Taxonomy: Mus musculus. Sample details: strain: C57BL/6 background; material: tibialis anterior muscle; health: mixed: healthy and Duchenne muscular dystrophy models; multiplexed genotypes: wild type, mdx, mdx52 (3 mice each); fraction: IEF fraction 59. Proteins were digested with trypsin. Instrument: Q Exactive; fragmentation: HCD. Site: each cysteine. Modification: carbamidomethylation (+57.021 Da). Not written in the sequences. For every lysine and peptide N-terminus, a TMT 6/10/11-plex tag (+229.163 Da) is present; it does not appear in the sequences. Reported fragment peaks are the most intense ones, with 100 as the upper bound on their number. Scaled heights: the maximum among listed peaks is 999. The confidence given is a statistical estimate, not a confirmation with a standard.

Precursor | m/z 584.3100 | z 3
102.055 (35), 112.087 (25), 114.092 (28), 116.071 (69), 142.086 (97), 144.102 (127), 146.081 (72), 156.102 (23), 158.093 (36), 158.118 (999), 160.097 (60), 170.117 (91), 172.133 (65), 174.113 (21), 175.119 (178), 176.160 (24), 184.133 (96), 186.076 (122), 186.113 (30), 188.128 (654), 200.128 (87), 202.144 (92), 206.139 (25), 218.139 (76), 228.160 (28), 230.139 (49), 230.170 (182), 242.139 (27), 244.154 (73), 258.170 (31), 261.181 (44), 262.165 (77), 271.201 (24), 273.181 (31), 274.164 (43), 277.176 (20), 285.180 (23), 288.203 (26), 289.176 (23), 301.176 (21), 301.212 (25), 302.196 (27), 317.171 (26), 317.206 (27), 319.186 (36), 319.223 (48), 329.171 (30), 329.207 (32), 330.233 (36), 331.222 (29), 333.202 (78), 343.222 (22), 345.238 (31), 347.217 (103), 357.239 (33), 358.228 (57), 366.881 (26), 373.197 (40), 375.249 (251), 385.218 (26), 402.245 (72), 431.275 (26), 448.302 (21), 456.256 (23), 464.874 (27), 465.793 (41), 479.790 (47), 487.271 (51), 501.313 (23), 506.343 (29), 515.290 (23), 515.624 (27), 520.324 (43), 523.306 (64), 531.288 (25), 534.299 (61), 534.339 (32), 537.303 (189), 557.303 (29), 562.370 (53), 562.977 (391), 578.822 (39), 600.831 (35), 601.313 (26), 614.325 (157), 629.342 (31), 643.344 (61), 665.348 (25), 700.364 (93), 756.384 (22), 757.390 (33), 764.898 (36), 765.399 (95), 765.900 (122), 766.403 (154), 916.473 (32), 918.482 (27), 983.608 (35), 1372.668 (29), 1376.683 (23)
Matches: {"QENKDM[+15.9949]ENLR": "90%"}
Modified residues: oxidation on M6; Theoretical neutral mass: 1749.9085 Da; Mass error: -0.2 ppm; Bonds covered: 9 of 9; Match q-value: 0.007; Neutral mass: 1749.908 Da
Peak annotations: [(102.055, "Imm-E"), (112.087, "Imm-R-17"), (158.093, "y1-17"), (175.119, "y1"), (230.170, "intact tag"), (288.203, "y2"), (330.233, "a1"), (358.228, "b1"), (385.218, "y3-17"), (402.245, "y3"), (479.790, "b4^2"), (487.271, "b2"), (531.288, "y4"), (537.303, "b5^2"), (562.977, "prec-64^3"), (601.313, "b3"), (614.325, "y5-64")]